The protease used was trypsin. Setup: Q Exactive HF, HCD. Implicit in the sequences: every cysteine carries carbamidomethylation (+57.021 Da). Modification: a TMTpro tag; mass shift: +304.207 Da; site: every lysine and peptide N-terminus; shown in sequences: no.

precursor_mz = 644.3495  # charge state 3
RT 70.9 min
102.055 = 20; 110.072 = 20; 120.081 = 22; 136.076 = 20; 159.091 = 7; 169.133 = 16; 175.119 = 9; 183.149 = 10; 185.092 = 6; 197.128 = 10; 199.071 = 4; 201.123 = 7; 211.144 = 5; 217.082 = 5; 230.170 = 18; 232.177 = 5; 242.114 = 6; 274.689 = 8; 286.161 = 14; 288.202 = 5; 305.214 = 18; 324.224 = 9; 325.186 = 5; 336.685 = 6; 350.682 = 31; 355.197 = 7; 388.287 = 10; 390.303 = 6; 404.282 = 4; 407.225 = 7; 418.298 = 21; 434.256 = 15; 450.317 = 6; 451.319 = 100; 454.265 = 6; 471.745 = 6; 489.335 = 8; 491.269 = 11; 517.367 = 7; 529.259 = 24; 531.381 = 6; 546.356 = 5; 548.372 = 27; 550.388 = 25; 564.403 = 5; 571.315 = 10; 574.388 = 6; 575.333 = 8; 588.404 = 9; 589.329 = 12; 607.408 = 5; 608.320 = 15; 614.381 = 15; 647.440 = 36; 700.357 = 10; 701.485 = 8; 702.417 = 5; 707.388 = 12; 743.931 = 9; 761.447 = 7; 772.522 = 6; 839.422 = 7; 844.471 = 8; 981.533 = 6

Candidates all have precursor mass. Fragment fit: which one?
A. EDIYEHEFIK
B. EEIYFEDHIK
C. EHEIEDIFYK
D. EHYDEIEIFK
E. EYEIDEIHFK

Option: C; peptide: EHEIEDIFYK.

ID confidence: confident, 99%
Interpreted peaks: 102.055 = imm(E) | 110.072 = imm(H) | 120.081 = imm(F) | 136.076 = imm(Y) | 286.161 = b2++ | 305.214 = whole tag | 350.682 = b3++ | 407.225 = b4++ | 434.256 = b1 | 451.319 = y1 | 471.745 = b5++ | 529.259 = b6++ | 571.315 = b2 | 614.381 = y2 | 700.357 = b3 | 761.447 = y3